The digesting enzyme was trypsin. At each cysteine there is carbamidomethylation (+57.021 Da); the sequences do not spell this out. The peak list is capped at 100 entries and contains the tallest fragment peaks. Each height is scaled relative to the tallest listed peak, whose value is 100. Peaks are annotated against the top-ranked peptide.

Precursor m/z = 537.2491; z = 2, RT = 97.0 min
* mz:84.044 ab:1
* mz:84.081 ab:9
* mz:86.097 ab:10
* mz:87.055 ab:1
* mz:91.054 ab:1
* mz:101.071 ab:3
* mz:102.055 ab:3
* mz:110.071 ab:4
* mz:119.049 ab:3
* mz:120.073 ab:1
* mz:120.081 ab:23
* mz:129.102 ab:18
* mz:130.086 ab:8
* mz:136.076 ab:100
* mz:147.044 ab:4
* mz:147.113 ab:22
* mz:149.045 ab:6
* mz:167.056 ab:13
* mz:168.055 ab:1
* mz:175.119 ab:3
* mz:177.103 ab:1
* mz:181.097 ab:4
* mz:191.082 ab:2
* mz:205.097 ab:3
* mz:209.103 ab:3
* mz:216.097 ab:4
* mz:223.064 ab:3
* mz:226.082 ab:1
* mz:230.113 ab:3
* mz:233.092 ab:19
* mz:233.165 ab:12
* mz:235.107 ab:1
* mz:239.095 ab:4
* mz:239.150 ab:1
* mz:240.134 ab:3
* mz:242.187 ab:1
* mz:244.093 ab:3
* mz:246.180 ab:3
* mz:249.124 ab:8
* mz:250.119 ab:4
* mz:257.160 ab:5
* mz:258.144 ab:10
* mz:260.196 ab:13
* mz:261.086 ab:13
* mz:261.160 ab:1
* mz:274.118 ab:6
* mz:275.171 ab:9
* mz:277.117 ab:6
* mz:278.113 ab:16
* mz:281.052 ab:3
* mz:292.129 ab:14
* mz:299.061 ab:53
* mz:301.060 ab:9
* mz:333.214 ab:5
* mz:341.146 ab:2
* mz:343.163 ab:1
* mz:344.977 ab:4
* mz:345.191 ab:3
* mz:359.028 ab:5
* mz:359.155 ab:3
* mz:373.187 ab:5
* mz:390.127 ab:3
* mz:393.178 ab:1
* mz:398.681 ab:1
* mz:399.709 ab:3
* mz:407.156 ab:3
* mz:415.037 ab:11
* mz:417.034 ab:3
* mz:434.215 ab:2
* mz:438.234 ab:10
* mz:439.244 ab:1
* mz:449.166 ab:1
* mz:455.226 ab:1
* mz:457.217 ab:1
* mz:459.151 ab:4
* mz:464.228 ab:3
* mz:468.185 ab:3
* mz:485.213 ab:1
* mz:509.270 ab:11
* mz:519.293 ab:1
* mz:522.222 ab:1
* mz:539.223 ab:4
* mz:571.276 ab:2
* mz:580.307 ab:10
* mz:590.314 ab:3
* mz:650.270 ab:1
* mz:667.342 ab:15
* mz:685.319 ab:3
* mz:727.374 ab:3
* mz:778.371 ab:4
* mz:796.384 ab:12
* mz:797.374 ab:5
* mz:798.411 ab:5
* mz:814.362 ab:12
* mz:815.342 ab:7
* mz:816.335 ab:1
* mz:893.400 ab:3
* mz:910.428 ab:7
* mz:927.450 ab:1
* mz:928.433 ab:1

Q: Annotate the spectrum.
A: y1 +K = 147.113, y2 +Q = 275.171, y3 +Y = 438.234, y4 +A = 509.270, y5 +A = 580.307, y6 +S = 667.342, y7 +E = 796.384, y8 +N = 910.428, b2 +YN = 278.113, b3 +E = 407.156, y1-H2O = 129.102, y1-NH3 = 130.086, y2-H2O = 257.160, y2-NH3 = 258.144, y7-H2O = 778.371, y8-NH3 = 893.400, b2-NH3 = 261.086, b3-NH3 = 390.127, a2 = 250.119, int(SAA) = 230.113, int(ESAA) = 359.155, int(SAAY) = 393.178, E-H2O immonium = 84.044, K-NH3 immonium = 84.081, N immonium = 87.055, Q immonium = 101.071, E immonium = 102.055, Y immonium = 136.076

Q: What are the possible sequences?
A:
- YNESAAYQK | confident

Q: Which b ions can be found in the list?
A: b2 and b3.